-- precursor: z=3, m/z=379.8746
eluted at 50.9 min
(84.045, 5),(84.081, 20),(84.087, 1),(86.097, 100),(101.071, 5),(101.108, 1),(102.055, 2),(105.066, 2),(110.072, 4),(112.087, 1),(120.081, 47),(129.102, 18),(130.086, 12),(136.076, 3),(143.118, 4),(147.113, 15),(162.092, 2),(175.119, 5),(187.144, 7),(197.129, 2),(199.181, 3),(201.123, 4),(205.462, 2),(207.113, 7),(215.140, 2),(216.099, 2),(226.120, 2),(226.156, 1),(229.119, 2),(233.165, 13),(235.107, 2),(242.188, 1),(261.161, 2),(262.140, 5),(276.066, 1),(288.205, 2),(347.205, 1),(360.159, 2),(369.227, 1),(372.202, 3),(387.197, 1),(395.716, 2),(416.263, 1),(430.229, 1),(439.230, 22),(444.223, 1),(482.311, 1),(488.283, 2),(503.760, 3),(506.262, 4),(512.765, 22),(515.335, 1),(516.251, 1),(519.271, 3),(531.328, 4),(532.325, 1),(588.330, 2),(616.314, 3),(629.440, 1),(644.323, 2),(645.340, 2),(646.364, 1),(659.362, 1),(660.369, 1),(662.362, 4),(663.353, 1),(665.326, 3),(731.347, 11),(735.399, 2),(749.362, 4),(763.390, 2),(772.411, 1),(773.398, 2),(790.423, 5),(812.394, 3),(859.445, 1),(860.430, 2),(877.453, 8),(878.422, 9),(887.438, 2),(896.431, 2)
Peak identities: [(84.045, "imm(Q-NH3)"), (84.081, "imm(K-NH3)"), (86.097, "imm(L/I)"), (101.071, "imm(Q)"), (101.108, "imm(K)"), (112.087, "imm(R-NH3)"), (120.081, "imm(F)"), (129.102, "y1-H2O"), (130.086, "y1-NH3"), (147.113, "y1"), (207.113, "internal FS-CO"), (216.099, "internal SQ"), (233.165, "a2"), (235.107, "internal FS"), (261.161, "b2"), (262.140, "y2"), (360.159, "internal PFD"), (372.202, "internal SQR"), (387.197, "y6-NH3++"), (395.716, "y6++"), (430.229, "b7-NH3++"), (439.230, "y7++"), (503.760, "y8-H2O++"), (506.262, "y4"), (512.765, "y8++"), (519.271, "internal FSQR"), (645.340, "y5-NH3"), (662.362, "y5"), (772.411, "y6-H2O"), (773.398, "y6-NH3"), (790.423, "y6"), (859.445, "b7-NH3"), (860.430, "y7-NH3"), (877.453, "y7")]
Interpretation: IFSQRPFDK
Est. probability: 99%
PTMs: none; Mass error: +3.6 ppm; Explained intensity: 74%; Bonds covered: 7 of 8; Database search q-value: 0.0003; Protein: CCAAT/enhancer-binding protein zeta (CEBPZ, Q03701)

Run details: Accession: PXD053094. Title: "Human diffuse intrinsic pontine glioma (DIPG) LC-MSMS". organism=Homo sapiens. Enzyme: trypsin. Measured on Q Exactive HF (HCD).